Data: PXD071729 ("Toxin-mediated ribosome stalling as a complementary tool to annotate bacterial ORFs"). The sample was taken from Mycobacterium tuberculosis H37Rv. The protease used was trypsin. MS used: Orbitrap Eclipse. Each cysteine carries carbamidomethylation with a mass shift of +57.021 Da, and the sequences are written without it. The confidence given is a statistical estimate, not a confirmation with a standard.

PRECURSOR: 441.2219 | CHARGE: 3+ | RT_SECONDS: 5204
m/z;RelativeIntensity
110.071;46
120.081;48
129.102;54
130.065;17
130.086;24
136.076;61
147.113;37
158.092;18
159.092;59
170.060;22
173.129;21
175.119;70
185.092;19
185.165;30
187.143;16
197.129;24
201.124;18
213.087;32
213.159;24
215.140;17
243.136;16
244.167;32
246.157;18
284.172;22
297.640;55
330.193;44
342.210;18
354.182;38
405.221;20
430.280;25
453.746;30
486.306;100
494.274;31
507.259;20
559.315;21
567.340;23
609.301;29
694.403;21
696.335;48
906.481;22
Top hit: ANTEPDAHPTLR (confidence 90%)
Modifications: none; Precursor mass error: +1.2 ppm; Intensity explained: 25%; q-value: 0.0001; Source protein: Trehalase (Rv2402, P71741); Residues: 211-222
Ion assignments:
ion	m/z
y1 +R	175.119
y4 +PTL	486.306
y6 +AH	694.403
y7++ +D	405.221
y8 +P	906.481
y8++	453.746
a2	158.092
immonium H	110.071